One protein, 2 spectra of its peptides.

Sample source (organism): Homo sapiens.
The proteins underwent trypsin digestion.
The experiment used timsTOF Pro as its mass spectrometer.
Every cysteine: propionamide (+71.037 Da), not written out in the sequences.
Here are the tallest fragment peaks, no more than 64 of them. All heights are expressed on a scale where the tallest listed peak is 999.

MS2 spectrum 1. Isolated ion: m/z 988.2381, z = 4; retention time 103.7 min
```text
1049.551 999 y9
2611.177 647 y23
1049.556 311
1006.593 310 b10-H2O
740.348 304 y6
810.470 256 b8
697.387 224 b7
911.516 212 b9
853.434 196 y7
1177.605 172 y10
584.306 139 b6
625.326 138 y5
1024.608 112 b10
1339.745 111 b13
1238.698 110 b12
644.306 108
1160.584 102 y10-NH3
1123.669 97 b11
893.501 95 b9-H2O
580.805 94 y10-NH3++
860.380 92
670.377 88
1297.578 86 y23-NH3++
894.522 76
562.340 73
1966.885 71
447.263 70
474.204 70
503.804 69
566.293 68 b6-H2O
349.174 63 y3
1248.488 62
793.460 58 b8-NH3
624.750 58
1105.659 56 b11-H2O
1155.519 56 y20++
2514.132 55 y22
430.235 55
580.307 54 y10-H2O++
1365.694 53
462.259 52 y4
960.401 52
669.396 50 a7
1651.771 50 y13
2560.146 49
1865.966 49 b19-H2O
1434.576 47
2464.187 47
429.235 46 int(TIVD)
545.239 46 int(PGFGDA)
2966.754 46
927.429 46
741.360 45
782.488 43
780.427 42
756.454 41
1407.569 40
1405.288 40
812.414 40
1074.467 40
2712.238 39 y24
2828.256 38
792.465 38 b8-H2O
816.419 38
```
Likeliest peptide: EGGVQLLLTIVDTPGFGDAVDNSNCWQPVIDYIDSK
ID confidence: very strong, 99%

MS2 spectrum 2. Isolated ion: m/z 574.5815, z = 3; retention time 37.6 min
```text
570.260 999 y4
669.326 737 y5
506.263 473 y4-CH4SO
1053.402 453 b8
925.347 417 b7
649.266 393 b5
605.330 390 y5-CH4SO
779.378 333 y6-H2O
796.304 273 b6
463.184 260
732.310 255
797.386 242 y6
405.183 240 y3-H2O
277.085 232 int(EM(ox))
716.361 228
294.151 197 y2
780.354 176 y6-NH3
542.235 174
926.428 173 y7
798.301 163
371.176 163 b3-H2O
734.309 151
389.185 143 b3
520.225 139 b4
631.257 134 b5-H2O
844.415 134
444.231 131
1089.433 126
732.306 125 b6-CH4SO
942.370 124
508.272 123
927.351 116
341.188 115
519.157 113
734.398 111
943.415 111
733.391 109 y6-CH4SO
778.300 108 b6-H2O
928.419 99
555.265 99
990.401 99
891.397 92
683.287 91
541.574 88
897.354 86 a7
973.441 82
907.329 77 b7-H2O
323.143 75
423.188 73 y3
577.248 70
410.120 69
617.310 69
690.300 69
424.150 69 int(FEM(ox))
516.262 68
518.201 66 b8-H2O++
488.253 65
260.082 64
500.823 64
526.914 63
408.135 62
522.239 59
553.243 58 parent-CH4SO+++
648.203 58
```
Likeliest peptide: KMEMEM(ox)EQVFEM(ox)K
ID confidence: very strong, 99%

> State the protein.
Septin-7 (SEPTIN7, Q16181).

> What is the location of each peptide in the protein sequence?
EGGVQLLLTIVDTPGFGDAVDNSNCWQPVIDYIDSK (102-137), KMEMEMEQVFEMK (352-364).

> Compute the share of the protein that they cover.
Coverage 11% (49/437 residues).